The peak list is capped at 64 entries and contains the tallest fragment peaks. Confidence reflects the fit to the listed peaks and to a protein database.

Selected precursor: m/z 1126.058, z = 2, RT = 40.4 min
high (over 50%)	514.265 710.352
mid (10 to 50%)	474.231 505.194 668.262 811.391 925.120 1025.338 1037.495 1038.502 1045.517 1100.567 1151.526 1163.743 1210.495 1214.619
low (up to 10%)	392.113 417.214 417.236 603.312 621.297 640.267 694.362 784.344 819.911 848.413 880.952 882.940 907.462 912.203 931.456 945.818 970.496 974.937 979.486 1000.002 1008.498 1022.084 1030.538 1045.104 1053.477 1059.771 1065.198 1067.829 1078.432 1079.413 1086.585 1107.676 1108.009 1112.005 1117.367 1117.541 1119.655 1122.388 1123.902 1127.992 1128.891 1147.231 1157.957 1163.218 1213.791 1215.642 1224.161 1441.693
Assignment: [+42.0106]-SKQQPTQFINPETPGYVGFA
ID confidence: 90%
Mods: acetylation on the N-terminus; Monoisotopic mass: 2250.0957 Da; Intensity explained: 40%; Observed mass: 2250.101 Da
Peak labels: 710.352 y7, 811.391 y8, 1037.495 y10, 1151.526 y11, 514.265 b4, 1100.567 b9, 1214.619 b10, 819.911 b14^2, 848.413 b15^2, 979.486 b17^2, 694.362 b6-18, 970.496 b17-18^2, 1117.541 p-17^2, 417.214 internal PGYV

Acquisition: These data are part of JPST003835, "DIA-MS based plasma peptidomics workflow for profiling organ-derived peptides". The sample derives from Mus musculus. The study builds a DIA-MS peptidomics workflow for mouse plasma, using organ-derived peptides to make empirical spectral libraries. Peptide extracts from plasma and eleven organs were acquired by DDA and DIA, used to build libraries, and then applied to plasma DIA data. Take into account that no protease digestion was applied to these peptides. What were the spectra measured on? timsTOF HT.